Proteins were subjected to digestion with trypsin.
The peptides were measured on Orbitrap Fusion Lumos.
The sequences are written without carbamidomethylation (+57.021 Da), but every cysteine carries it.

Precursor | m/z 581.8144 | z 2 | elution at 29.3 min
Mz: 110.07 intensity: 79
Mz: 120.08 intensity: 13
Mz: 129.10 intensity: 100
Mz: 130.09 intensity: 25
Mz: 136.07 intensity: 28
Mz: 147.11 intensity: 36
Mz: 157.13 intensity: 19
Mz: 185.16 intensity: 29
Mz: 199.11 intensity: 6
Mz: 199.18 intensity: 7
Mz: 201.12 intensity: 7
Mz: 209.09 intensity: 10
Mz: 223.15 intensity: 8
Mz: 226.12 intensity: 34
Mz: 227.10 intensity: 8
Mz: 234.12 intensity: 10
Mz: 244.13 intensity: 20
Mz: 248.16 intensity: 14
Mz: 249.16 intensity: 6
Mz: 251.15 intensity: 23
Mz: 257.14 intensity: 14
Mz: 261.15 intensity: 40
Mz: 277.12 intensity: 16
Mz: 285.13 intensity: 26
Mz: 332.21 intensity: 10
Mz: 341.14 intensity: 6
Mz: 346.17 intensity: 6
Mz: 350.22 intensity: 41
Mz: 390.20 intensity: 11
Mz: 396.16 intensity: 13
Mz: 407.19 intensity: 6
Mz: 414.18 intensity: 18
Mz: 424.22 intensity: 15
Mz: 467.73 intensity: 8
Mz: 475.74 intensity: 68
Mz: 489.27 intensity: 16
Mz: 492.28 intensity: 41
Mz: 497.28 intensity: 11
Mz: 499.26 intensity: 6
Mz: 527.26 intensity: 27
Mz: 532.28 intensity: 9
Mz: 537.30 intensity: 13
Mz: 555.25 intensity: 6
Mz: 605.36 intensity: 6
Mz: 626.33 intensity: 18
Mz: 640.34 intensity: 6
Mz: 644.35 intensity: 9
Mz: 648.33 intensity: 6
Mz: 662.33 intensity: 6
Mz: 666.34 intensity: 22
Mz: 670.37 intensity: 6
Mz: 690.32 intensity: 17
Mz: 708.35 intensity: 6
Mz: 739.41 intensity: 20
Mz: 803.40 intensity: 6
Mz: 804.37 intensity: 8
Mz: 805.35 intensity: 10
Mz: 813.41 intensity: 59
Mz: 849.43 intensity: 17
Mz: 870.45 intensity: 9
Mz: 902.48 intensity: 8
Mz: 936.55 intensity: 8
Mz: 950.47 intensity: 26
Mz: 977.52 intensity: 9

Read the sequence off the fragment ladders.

At charge 2+, a precursor m/z of 581.8144 gives a neutral mass of 1161.614 Da.

Beginning at water plus a proton (19.018), read the y ions from the C-terminus:
y1 147.11: +128.09 = K
y2 261.15: +114.04 = N
y3 424.22: +163.07 = Y
y4 537.30: +113.08 = L/I
y5 666.34: +129.04 = E
y6 813.41: +147.07 = F
y7 950.47: +137.06 = H
End of the y ladder to MH+: 212.15 = possibly L/I + V

The b-ion series, read from the N-terminus, with a start of 1.007 (one proton):
b 350.22: +349.21 = residues not identified by this step
b 497.28: +147.06 = F
b 626.33: +129.05 = E
b 739.41: +113.08 = L/I
b 902.48: +163.07 = Y
Delta (MH+ - H2O - last b): 242.13 = possibly E + L/I, or K + N

What the steps support is {212.15}HFELYNK; they leave the rest open. Read L as L or I.

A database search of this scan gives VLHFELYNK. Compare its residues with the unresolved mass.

The gap of 212.15 is VL, calculated 212.152.
Whole peptide: calculated 1161.618 Da, measured 1161.614.

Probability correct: 99%
Annotation:
110.07  imm(H)
120.08  imm(F)
129.10  y1-H2O
130.09  y1-NH3
136.07  imm(Y)
147.11  y1
185.16  a2
223.15  internal LH-CO
244.13  y2-NH3
251.15  internal LH
257.14  internal HF-CO
261.15  y2
277.12  internal FE
285.13  internal HF
332.21  b3-H2O
350.22  b3
390.20  internal FEL
396.16  internal HFE-H2O
407.19  y3-NH3
414.18  internal HFE
424.22  y3
475.74  y7++
497.28  b4
527.26  internal LHFE
532.28  y8++
537.30  y4
626.33  b5
648.33  y5-H2O
666.34  y5
739.41  b6
813.41  y6
902.48  b7
950.47  y7
Likely co-fragmented peptide: ALKDEIPFTK [z=2] - y2 248.16, y4 492.28, y5 605.36, b6 670.37, y7 849.43, y8 977.52